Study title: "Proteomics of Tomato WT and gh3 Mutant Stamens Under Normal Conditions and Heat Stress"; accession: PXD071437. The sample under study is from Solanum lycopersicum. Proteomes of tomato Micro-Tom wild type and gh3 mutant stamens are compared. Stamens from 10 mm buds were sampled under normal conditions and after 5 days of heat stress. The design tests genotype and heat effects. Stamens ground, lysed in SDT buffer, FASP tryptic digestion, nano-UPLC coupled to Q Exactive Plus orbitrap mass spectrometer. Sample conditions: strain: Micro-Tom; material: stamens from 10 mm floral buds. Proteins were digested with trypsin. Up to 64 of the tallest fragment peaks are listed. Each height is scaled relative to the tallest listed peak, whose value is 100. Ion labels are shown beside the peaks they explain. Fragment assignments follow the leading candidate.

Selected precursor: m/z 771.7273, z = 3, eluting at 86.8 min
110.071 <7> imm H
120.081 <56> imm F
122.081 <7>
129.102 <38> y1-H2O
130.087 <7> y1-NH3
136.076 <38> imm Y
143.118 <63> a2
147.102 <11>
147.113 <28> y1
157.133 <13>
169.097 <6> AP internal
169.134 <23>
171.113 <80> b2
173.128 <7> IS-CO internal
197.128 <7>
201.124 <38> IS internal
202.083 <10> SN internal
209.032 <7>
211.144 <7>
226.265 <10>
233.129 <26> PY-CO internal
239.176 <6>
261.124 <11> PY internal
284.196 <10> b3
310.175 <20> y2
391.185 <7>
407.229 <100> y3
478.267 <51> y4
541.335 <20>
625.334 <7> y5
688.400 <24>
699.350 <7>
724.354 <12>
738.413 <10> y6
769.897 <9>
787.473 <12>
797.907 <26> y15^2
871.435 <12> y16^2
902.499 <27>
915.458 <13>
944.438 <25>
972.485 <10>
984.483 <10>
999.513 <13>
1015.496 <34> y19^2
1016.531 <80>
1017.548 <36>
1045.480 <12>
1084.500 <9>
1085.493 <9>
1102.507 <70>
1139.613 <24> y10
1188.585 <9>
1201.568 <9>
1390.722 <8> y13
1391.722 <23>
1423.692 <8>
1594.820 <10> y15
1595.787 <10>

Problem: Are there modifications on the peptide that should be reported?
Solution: Nope.

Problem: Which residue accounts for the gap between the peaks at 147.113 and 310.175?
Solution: Measured gap 163.062 versus residue mass 163.063: a match to tyrosine (Y).

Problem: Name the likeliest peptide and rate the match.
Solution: VAISNSFGFGGHNSSILFAPYK - 0.95

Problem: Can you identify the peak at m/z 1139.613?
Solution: At m/z 1139.613: y10, corresponding to the last 10 residues (NSSILFAPYK), charge 1+.